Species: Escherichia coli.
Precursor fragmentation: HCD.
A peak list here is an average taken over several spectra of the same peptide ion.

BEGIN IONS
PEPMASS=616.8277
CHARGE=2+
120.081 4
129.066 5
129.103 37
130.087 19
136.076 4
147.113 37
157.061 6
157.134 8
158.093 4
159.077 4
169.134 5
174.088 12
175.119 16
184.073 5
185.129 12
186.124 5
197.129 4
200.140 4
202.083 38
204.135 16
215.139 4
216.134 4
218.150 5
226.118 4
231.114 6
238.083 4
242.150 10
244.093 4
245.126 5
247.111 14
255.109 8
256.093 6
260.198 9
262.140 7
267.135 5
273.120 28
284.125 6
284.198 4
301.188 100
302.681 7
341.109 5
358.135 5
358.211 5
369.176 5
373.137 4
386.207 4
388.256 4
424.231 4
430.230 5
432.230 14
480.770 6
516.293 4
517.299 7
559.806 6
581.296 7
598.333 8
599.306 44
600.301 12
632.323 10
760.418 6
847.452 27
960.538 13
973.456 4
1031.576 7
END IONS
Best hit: NSALSKDEQIK
Chance of being right: 0.99
Modified residues: none
Chemical formula: C51H89N15O20
Calculated monoisotopic mass: 1231.6408 Da
Share of listed intensity explained: 46%
Bond coverage: 10 of 10
Protein match: Outer membrane lipoprotein DolP (dolP, P64596)
Species: Escherichia coli
Fragment ions: b2+ = 202.08, y1-H2O+ = 129.10, y1+ = 147.11, b3+ = 273.12, y7+ = 847.45, y1-NH3+ = 130.09, y8+ = 960.54, a2+ = 174.09, y5+ = 632.32, y2+ = 260.20, b3-H2O+ = 255.11, y9+ = 1031.58, y4+ = 517.30, y6+ = 760.42, y8++ = 480.77, y10++ = 559.81, b3-NH3+ = 256.09, a3+ = 245.13, a4+ = 358.21, b4-NH3+ = 369.18, b2-H2O+ = 184.07, y7++ = 424.23, y9++ = 516.29, b9+ = 973.46, b4+ = 386.21, DEQ internal = 373.14, y3+ = 388.26